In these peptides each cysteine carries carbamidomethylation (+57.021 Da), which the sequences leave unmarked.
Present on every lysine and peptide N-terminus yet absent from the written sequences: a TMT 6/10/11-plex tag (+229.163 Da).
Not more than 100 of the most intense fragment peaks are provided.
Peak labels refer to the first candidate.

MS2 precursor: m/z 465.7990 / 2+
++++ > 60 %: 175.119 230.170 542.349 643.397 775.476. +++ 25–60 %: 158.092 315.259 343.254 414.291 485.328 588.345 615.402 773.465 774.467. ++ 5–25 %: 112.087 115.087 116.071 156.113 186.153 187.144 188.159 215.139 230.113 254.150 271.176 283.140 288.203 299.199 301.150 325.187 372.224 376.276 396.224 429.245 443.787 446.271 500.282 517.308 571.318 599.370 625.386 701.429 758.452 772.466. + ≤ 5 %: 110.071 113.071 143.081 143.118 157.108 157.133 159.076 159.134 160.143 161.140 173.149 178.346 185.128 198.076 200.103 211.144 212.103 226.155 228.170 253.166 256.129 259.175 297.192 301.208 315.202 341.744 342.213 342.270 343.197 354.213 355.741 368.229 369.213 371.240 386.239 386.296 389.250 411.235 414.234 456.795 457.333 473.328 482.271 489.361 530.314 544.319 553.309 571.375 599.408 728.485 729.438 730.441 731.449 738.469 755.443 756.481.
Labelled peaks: imm(R-NH3) = 112.087, int. AA-CO = 115.087, int. AA = 143.081, y1-H2O+ = 157.108, y1-NH3+ = 158.092, int. GT = 159.076, y1+ = 175.119, int. TL-CO = 187.144, int. AAG = 200.103, int. AGT-H2O = 212.103, int. TL = 215.139, int. AGT = 230.113, tag ion = 230.170, y2-NH3+ = 271.176, y2+ = 288.203, int. AAGT = 301.150, a1+ = 315.259, int. AGTL = 343.197, b1+ = 343.254, y3-H2O+ = 371.240, y3-NH3+ = 372.224, a2+ = 386.296, y3+ = 389.250, b2+ = 414.291, y4-NH3+ = 429.245, y4+ = 446.271, precursor-H2O++ = 456.795, a3+ = 457.333, b3+ = 485.328, y5-NH3+ = 500.282, y5+ = 517.308, b4+ = 542.349, y6-NH3+ = 571.318, y6+ = 588.345, a5+ = 615.402, b5-H2O+ = 625.386, b5+ = 643.397, a6+ = 728.485, b6-H2O+ = 738.469, b6+ = 756.481
Peptide: IAAGTLR
Confidence: near certain
Chemical formula: C38[13C]4H76N11[15N]O11
Calculated monoisotopic mass: 929.5861 Da
Mass error: -2.9 ppm
Intensity explained: 64%
Cleavages seen: 6 of 6
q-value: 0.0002
From protein: Diphthine methyl ester synthase (DPH5, Q9H2P9)
Position in protein: 232-238
Residues whose order the peaks leave open: none

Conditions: The study's record names Homo sapiens and Mus musculus. The study profiles proteome, phosphoproteome and enriched kinome of estrogen receptor-positive breast cancer patient-derived xenograft tumors, including ESR1 fusion-driven models, to find kinase reprogramming that could be targeted. Tumors were compared in multiplexed TMT experiments with deep fractionation and by targeted kinobead assays. Sample details: material: patient-derived xenograft tumor; clinical group: ER-positive breast cancer; fraction: 04. The enzyme used for digestion was trypsin. For these measurements the instrument was LTQ Orbitrap and fragmentation was done by HCD.